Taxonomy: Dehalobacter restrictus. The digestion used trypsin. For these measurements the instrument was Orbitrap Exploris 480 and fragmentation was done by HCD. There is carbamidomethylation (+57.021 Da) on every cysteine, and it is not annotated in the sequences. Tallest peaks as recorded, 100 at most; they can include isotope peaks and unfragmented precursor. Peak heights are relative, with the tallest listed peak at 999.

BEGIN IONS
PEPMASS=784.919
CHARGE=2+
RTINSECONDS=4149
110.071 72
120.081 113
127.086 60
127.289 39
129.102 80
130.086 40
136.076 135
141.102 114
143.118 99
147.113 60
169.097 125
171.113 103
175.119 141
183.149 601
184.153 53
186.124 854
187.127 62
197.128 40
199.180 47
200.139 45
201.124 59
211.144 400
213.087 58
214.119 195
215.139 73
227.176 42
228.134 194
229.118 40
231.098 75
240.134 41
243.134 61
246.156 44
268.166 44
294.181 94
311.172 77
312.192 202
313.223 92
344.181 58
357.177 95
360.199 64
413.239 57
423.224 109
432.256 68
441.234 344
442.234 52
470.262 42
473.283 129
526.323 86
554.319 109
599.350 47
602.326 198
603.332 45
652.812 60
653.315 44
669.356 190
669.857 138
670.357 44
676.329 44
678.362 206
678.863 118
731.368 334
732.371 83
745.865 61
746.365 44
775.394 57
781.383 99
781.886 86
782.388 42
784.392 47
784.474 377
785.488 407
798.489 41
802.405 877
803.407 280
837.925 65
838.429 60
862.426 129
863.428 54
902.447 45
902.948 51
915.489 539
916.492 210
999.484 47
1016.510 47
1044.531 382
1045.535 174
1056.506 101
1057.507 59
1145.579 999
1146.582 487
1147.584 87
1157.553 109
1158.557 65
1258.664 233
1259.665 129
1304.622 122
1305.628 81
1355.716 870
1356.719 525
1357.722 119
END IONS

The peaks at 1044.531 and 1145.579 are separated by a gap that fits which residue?
The gap comes to 101.048. The residue that fits is threonine (T), residue mass 101.048.

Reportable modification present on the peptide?
Nope.

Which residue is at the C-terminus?
R (arginine).

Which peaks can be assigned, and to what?
175.119  y1
183.149  internal PL-CO
184.153  internal PL-CO 13C
186.124  a2
187.127  a2 13C
197.128  internal VP
200.139  internal LN-CO
211.144  internal PL
213.087  internal TE-H2O
214.119  b2
215.139  internal LT
228.134  internal LN
231.098  internal TE
243.134  internal EI
246.156  y2
294.181  internal PLT-H2O
311.172  b3
312.192  internal PLT
344.181  internal LTE
357.177  internal ELN
360.199  y3
441.234  internal PLTE
442.234  internal PLTE 13C
473.283  y4
554.319  internal PLTEI
602.326  y5
603.332  y5 13C
669.356  y12-H2O 2+
669.857  y12-H2O 2+ 13C
670.357  y12-H2O 2+ 13C2
678.362  y12 2+
678.863  y12 2+ 13C
731.368  y6
732.371  y6 13C
802.405  y7
803.407  y7 13C
915.489  y8
916.492  y8 13C
1044.531  y9
1045.535  y9 13C
1145.579  y10
1146.582  y10 13C
1147.584  y10 13C2
1258.664  y11
1259.665  y11 13C
1355.716  y12
1356.719  y12 13C
1357.722  y12 13C2

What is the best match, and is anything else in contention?
NVPLTEIAEELNAR, confident

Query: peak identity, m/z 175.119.
What appears at m/z 175.119 is y1, namely the last residue (R), charge 1+.

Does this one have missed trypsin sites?
None.

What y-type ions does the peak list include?
y1, y2, y3, y4, y5, y6, y7, y8, y9, y10, y11 and y12.